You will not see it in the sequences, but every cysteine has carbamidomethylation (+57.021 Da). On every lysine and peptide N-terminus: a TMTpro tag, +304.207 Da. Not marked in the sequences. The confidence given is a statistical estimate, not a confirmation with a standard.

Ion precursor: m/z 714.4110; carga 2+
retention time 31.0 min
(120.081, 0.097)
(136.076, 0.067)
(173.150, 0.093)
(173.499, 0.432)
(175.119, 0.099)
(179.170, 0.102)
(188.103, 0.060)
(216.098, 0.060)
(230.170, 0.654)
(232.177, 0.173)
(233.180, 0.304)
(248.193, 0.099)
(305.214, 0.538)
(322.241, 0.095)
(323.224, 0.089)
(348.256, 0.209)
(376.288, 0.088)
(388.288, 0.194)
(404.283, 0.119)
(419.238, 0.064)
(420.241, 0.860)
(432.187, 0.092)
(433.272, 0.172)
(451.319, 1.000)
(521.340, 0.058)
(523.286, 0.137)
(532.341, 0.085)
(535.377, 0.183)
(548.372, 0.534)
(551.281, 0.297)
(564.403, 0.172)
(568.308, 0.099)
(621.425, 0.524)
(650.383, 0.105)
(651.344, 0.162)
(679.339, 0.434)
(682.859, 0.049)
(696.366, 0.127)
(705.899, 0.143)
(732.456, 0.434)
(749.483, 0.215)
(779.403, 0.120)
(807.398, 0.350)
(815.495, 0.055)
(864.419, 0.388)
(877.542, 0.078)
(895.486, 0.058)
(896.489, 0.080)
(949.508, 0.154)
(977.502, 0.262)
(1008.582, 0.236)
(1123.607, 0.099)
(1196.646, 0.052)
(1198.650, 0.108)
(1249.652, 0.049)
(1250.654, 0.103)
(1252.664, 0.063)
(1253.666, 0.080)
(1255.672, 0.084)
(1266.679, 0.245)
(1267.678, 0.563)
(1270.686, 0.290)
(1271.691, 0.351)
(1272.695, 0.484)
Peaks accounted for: 451.319 y1 +K, 564.403 y2 +L, 621.425 y3 +G, 749.483 y4 +Q, 877.542 y5 +Q, 1008.582 y6 +M, 420.241 b1 +D, 551.281 b2 +M, 679.339 b3 +Q, 807.398 b4 +Q, 864.419 b5 +G, 977.502 b6 +L, 732.456 y4-17, 523.286 a2, 651.344 a3, 779.403 a4, 949.508 a6, 705.899 p-17^2+, 305.214 intact tag
Interpretation: DMQQGLK
ID confidence: 0.99
Modified residues: only the fixed ones; Formula: C49[13C]14H108N12[15N]4O18S; Calculated monoisotopic mass: 1426.8099 Da; Bond coverage: 6 of 6; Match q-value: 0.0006; Species: Rattus norvegicus; Neutral mass: 1426.807 Da; Order not fixed by the main ion series: none

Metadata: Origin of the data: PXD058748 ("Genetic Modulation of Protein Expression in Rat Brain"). The material is from Rattus norvegicus. Recorded for this sample: material: whole brain. Digest: trypsin. MS2 spectra: HCD, acquired on Orbitrap Fusion.